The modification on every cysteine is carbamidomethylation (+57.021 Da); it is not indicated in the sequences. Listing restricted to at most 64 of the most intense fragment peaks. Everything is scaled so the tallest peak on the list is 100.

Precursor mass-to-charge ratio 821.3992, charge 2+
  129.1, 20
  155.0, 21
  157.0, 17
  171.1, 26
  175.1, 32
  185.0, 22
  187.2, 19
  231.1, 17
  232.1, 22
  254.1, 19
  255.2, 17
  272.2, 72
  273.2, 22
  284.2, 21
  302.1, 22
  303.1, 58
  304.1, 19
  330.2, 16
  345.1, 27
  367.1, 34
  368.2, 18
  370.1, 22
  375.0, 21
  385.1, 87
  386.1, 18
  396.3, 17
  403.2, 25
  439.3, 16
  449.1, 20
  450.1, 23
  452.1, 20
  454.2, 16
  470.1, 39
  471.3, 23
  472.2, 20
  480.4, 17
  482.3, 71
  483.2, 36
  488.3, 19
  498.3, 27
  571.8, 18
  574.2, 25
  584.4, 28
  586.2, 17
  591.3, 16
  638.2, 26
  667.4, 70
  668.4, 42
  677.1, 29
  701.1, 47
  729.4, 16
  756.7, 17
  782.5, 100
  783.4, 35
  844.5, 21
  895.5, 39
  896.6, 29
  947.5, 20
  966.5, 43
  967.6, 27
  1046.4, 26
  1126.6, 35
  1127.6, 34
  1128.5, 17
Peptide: EGDTICAIDGQPIPR, probability 0.99
Modified residues: only the fixed ones; Share of listed intensity explained: 44%; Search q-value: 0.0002
Peak identities:
175.1: y1
272.2: y2
482.3: y4
667.4: y6
782.5: y7
895.5: y8
966.5: y9
1126.6: y10
187.2: b2
302.1: b3
403.2: b4
157.0: y1-H2O
254.1: y2-H2O
284.2: b3-H2O
498.3: b5-H2O
488.3: a5
385.1: b4-H2O or y3
783.4: y7 isotope
896.6: y8 isotope
967.6: y9 isotope

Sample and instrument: Organisms in this study: Rhizobium sp. Leaf68 and Sphingomonas sp. Leaf257. The peptides result from digestion with trypsin. The peptide ions were fragmented by HCD; the mass spectrometer was Orbitrap Fusion. Fragment tolerance: 0.5 m/z.